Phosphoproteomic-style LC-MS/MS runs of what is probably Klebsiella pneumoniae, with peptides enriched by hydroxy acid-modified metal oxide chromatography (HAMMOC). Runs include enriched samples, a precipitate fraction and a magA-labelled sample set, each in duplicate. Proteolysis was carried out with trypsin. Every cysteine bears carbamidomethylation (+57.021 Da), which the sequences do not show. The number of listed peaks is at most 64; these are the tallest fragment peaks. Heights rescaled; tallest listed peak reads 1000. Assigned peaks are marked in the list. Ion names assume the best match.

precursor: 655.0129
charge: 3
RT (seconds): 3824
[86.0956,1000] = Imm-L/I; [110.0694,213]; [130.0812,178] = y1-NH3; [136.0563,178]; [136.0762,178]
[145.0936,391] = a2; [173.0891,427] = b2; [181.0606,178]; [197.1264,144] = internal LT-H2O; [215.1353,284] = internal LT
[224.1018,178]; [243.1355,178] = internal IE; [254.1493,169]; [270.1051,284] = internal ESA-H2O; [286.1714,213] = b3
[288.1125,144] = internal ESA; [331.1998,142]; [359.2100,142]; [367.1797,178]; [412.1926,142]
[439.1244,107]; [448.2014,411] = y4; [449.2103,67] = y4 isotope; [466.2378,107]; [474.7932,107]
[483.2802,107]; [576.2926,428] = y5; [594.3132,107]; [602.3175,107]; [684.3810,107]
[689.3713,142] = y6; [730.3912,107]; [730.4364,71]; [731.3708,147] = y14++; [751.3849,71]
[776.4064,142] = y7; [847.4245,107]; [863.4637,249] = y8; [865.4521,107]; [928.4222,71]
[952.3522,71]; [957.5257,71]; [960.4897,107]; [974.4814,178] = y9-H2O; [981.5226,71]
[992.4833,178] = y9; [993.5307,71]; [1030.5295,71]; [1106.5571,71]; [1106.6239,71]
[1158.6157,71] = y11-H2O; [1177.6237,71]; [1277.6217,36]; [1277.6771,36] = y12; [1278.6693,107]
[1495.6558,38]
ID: TAIESALTALESSLKGEDK
Est. probability: 99%
Calculated mass: 1962.0157 Da
Error: +0.6 ppm
Intensity explained: 58%
Backbone bonds with an ion: 10 of 18
Order not fixed by the main ion series: T1-A2, E4-S5, A6-L7, T8-L10, G16-K19